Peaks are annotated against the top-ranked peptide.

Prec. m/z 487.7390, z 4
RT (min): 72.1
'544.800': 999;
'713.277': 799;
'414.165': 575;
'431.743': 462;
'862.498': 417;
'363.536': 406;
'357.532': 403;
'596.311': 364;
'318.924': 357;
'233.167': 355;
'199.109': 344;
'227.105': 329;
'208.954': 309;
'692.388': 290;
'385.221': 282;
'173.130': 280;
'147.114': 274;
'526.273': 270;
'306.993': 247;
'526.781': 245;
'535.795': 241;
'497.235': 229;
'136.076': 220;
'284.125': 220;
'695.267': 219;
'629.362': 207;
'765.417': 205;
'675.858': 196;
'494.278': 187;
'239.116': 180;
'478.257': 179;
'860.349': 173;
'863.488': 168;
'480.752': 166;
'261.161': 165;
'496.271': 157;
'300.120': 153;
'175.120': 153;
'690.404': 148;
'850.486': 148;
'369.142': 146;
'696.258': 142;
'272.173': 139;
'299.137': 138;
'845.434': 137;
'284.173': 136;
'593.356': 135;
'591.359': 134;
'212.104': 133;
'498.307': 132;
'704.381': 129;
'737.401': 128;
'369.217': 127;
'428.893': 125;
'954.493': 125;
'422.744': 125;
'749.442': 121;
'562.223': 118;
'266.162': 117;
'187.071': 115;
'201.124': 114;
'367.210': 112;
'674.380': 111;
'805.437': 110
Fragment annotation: y1 +K 147.114 | y2 +H 284.173 | y3 +T 385.221 | y4 +I 498.307 | y6 +GH 692.388 | y8 +GL 862.498 | y9^2+ +E 496.271 | y10^2+ +P 544.800 | y10^3+ 363.536 | b4 414.165 | b7 +PSD 713.277 | b8 +F 860.349 | y2-H2O 266.162 | y3-H2O 367.210 | y6-H2O 674.380 | y8-H2O^2+ 422.744 | y10-H2O^2+ 535.795 | b7-H2O 695.267 | b7-NH3 696.258 | a3 299.137 | EG internal 187.071 | PE-CO internal 199.109 | PN internal 212.104 | PE internal 227.105 | TH internal 239.116 | PEG internal 284.125 | PSD internal 300.120
Ranked matches:
* DPNSPSDFPEGLGHITHK [confident, 99%]
Modifications: none | Chemical formula: C85H126N24O29 | Intensity explained: 50% | Neutral mass: 1946.927 Da

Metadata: Organisms in this study: Ixodes scapularis and Oryctolagus cuniculus. Conditions of this sample: extract: urea protein extract, trypsin digest. Proteolysis: trypsin. Acquisition instrument: Q Exactive HF.